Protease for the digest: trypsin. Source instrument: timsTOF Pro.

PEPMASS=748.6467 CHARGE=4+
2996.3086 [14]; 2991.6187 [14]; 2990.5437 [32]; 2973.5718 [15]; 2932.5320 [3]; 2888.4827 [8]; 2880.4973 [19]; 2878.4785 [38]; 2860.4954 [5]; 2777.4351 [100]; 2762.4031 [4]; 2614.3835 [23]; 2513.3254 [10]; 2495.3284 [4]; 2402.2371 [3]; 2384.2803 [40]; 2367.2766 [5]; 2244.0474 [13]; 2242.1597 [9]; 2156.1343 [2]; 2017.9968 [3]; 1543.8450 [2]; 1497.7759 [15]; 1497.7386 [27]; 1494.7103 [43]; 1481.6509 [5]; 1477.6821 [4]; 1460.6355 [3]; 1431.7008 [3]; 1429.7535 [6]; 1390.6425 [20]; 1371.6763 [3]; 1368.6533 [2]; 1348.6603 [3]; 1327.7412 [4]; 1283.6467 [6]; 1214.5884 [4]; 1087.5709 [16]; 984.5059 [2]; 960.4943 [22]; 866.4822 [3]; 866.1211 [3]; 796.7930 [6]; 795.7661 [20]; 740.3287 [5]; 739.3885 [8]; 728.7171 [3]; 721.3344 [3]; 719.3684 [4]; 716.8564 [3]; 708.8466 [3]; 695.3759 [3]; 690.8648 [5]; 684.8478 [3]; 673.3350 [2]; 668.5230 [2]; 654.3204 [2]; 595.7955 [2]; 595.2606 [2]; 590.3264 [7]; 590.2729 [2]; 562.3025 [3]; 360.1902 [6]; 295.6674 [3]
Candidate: ITYTEPGLKGDTATNTLKPATVESGATVR
Posterior probability: 0.90
Other contenders: none close
Calculated monoisotopic mass: 2990.5560 Da; Precursor mass error: +0.6 ppm; Matched intensity: 41%; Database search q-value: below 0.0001; Order not shown by the fragments: P6-T14, N15-K18, P19-V22, S24-R29
Peak labels:
295.67: y6^2+
360.19: y7^2+
590.33: y6
719.37: y7
1087.57: y11
1431.70: b14-NH3
1543.85: y15
2156.13: b21-H2O
2384.28: y24
2402.24: b23
2495.33: y25-H2O
2513.33: y25
2614.38: y26
2777.44: y27
2860.50: y28-H2O
2878.48: y28